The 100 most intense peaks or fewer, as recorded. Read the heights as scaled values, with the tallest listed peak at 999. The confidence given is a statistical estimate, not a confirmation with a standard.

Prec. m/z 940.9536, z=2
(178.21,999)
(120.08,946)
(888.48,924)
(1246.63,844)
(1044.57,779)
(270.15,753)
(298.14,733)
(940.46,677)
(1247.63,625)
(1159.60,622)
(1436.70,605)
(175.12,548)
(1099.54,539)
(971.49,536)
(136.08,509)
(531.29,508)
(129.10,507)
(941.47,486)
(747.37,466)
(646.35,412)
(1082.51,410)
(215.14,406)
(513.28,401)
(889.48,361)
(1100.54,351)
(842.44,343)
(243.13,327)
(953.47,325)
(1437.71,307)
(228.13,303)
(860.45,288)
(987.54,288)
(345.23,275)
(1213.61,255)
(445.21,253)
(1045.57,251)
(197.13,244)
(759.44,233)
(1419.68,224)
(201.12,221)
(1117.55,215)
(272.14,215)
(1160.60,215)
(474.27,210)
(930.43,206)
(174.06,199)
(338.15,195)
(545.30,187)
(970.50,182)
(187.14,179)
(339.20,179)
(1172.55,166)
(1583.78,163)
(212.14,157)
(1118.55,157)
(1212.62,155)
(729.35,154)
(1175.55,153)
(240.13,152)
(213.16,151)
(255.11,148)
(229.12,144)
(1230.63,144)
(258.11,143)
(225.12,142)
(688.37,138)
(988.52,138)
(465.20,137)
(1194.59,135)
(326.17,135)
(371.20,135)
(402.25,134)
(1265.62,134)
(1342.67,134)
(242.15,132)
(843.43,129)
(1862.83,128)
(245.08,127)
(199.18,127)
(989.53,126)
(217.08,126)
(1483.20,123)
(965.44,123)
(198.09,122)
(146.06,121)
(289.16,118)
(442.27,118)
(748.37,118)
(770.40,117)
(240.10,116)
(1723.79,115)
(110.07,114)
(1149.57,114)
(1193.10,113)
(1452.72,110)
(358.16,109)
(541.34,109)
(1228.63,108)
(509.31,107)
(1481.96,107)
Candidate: not identified

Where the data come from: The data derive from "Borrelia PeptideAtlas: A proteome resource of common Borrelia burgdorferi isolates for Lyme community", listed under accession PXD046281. Origin (species): Borreliella burgdorferi. Experimental condition: run type: fraction series; strain: B31-5A4; extract: total proteome, high pH reversed-phase fractionation; fraction: fraction 14.